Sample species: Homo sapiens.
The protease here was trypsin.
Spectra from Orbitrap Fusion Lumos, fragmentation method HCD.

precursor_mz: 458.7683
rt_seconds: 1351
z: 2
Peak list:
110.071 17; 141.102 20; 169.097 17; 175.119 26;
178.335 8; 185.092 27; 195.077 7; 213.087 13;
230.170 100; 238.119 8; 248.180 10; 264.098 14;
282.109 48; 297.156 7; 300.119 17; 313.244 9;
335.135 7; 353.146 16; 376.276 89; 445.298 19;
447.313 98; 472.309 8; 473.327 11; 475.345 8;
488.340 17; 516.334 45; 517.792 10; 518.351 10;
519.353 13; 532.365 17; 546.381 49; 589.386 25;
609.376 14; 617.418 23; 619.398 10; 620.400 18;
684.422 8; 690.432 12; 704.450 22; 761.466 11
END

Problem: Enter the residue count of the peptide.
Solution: 7 residues long.

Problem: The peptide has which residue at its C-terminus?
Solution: K = lysine.

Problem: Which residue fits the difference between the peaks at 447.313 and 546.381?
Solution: The spacing of 99.068 matches valine (V), whose residue mass is 99.068.

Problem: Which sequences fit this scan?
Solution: DPSAVAK[TMT6plex] - high, 99%

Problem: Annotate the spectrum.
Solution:
* 376.276 = y1
* 447.313 = y2
* 546.381 = y3
* 617.418 = y4
* 704.450 = y5
* 213.087 = b2
* 300.119 = b3
* 195.077 = b2-H2O
* 282.109 = b3-H2O
* 353.146 = b4-H2O
* 185.092 = a2
* 230.170 = cleaved tag

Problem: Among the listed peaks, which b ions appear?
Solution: b2 and b3.